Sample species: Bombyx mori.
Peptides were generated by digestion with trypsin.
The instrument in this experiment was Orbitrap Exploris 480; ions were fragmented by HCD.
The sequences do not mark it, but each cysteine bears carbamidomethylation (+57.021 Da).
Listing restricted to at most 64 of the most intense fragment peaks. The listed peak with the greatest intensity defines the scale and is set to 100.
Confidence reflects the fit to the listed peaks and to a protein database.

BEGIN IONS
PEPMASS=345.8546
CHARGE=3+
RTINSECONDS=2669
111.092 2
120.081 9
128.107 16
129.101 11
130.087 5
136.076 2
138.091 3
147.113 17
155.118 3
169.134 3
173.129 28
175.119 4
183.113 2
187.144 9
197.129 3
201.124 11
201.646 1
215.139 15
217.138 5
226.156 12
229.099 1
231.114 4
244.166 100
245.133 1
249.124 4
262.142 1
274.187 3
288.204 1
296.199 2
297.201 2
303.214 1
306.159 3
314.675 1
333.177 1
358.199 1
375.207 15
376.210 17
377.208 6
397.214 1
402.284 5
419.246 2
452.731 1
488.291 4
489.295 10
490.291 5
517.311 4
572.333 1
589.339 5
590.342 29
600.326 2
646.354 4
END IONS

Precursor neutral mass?
First m/z − 1.00728, then × 3: 1034.542 Da.

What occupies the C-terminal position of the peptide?
Lysine (K).

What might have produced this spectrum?
1. IEFEDVRK | 99%

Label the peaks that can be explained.
147.113 → y1
303.214 → y2
402.284 → y3
201.646 → y3++
517.311 → y4
646.354 → y5
397.214 → y6++
129.101 → y1-H2O
130.087 → y1-NH3
314.675 → y5-H2O++
452.731 → y7-H2O++
215.139 → a2
120.081 → F immonium

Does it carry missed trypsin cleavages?
Yes, 1: after R7.

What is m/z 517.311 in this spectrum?
m/z 517.311 represents y4, namely the last 4 residues (DVRK), charge 1+.

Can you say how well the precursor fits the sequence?
Theory gives m/z 345.8538; the error is then +2.2 ppm.